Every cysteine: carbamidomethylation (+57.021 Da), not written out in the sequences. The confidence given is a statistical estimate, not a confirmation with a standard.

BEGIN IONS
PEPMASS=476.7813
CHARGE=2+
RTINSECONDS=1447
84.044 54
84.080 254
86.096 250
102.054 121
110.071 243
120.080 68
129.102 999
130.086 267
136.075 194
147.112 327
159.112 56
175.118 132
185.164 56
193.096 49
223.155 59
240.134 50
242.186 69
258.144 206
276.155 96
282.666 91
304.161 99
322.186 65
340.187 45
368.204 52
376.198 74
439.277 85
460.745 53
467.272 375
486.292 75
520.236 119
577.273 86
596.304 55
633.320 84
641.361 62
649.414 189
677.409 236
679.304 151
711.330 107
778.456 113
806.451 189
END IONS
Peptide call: [+26.0157]-RANVPLEK
Posterior probability: 0.70
Fragment assignments:
84.04	imm. E-H2O
84.08	imm. K-NH3
86.10	imm. L/I
102.05	imm. E
129.10	y1-H2O
130.09	y1-NH3
147.11	y1
258.14	y2-H2O
276.16	y2
282.67	b5++
340.19	int(PLE)
368.20	b3
439.28	a4
467.27	b4
486.29	y4
649.41	a6
677.41	b6
778.46	a7
806.45	b7

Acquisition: Origin (species): Prevotella intermedia ATCC 25611 = DSM 20706. Sample details: strain: ATCC 25611; medium: brain-heart infusion and tryptic soy broth with hemin, vitamin K and cysteine; time: 24 h growth. Protein digestion was performed with trypsin. MS/MS acquired on Orbitrap Fusion Lumos.